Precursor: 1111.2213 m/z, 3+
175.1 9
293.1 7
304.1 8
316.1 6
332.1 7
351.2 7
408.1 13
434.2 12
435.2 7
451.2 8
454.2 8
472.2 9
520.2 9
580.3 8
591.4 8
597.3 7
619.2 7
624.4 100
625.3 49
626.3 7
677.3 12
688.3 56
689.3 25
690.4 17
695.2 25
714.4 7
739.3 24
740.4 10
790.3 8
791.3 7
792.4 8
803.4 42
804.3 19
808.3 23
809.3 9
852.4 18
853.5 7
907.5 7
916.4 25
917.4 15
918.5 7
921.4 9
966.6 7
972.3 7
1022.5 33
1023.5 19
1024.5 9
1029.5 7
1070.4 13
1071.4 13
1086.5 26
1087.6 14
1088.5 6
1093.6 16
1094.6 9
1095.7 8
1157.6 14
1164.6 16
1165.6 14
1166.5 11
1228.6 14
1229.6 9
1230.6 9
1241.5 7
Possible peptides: {"STDFSVGYNVITGEYEDLIAAGILDPAM(ox)VVR": "very likely"}
Mods: oxidation on M28; Formula: C148H231N35O50S; Theoretical neutral mass: 3330.6330 Da; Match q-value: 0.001; Neutral mass: 3330.642 Da; Stretches of unproven order: S1-D3, S5-V10, I11-I19, A27-V30
Annotation: y1 = 175.1, y5 = 591.4, y6 = 688.3, y7 = 803.4, y8 = 916.4, y9 = 1029.5, y10 = 1086.5, y11 = 1157.6, y12 = 1228.6, b3 = 304.1, b4 = 451.2, b10 = 1070.4, b6-H2O = 619.2, b15-H2O^2+ = 808.3, y4 or b5-H2O = 520.2, y6 isotope = 689.3, y7 isotope = 804.3, y8 isotope = 917.4, y10 isotope = 1087.6, y12 isotope = 1229.6

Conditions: The sample is from Trichodesmium erythraeum IMS101. The protein sample was treated with trypsin for digestion. MS used: Orbitrap Fusion. Fragments were measured at unit resolution, so match them within 0.5 m/z.